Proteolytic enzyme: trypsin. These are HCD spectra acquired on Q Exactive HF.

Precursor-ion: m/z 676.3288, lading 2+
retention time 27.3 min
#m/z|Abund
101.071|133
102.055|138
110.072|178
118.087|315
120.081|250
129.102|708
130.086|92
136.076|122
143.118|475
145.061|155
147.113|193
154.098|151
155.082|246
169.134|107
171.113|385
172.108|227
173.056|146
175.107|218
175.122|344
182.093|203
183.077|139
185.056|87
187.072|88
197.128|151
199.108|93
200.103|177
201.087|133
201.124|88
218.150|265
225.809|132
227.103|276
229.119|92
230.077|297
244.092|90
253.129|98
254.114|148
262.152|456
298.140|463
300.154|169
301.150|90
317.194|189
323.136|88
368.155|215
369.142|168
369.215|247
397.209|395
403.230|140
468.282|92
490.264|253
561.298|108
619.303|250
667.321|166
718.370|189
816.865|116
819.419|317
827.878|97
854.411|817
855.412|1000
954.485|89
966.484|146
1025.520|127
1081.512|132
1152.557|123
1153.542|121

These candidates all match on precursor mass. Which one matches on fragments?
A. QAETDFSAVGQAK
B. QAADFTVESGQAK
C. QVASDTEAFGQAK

B
A count of matched b and y ions gives 5 for A, 11 for B and 3 for C.

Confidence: 99%
Explained peaks:
101.071,a1
102.055,imm E
120.081,imm F
129.102,y1-H2O
130.086,y1-NH3
147.113,y1
172.108,a2
182.093,b2-H2O
183.077,b2-NH3
200.103,b2
201.124,y2-NH3
218.150,y2
253.129,b3-H2O
254.114,b3-NH3
301.150,y6-H2O 2+
368.155,b4-H2O
369.142,b4-NH3
403.230,y4
490.264,y5
619.303,y6
667.321,parent-H2O 2+
718.370,y7
819.419,y8
966.484,y9
1081.512,y10
1152.557,y11